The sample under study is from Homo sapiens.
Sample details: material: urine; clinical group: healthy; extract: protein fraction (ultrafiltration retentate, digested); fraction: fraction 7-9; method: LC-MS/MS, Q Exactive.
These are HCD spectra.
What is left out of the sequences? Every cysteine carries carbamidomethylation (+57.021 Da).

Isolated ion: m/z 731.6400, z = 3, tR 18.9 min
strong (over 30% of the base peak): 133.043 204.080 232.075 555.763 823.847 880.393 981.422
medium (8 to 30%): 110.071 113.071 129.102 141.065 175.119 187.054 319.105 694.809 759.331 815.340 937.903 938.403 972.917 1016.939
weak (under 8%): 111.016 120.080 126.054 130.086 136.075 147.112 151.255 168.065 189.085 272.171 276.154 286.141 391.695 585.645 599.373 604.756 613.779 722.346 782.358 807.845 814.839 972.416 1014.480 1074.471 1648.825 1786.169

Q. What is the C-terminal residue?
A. R = arginine.

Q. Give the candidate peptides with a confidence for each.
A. CASDLEEYDAQEGHCRPR [high]

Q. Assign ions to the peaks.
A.
- 110.071: Imm-H
- 133.043: a1
- 136.075: Imm-Y
- 175.119: y1
- 204.080: a2
- 232.075: b2
- 272.171: y2
- 286.141: y4-NH3^2
- 319.105: b3
- 391.695: y6^2
- 555.763: y9^2
- 694.809: y11^2
- 759.331: y12^2
- 814.839: y13-H2O^2
- 815.340: y13-NH3^2
- 823.847: y13^2
- 880.393: y14^2
- 937.903: y15^2
- 938.403: y15^2+i
- 972.416: y16-H2O^2
- 972.917: y16-NH3^2
- 981.422: y16^2
- 1016.939: y17^2

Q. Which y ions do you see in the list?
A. y1, y2, y6, y9, y11, y12, y13, y14, y15, y16 and y17.